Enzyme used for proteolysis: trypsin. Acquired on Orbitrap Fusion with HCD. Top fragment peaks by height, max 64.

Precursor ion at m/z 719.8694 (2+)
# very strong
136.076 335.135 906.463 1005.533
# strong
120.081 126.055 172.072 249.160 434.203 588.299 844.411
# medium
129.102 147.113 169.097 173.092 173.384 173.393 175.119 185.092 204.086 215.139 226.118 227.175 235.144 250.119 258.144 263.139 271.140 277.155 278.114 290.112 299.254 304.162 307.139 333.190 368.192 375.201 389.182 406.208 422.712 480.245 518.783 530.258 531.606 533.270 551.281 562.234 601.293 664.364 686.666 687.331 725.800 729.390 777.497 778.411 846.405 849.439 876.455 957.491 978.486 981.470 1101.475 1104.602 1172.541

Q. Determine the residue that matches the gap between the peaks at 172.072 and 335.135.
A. Delta = 163.063; match: tyrosine (Y) (residue mass 163.063).

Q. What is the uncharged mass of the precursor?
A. Using (m/z − 1.00728) × 2, the mass is 1437.724 Da.

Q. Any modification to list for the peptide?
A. Nope.

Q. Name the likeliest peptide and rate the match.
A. GNYVVGANIAGFEK - very high, 99%

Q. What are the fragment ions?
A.
- 147.11: y_1
- 480.25: y_4
- 551.28: y_5
- 664.36: y_6
- 778.41: y_7
- 849.44: y_8
- 906.46: y_9
- 1005.53: y_10
- 1104.60: y_11
- 172.07: b_2
- 335.14: b_3
- 434.20: b_4
- 533.27: b_5
- 129.10: y_1-18
- 258.14: y_2-18
- 307.14: a_3
- 406.21: a_4
- 235.14: internal-YV-28
- 250.12: internal-NY-28
- 263.14: internal-YV
- 278.11: internal-NY
- 120.08: Imm-F
- 136.08: Imm-Y

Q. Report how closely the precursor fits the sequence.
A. The m/z calculates to 719.8699, so the error is -0.7 ppm.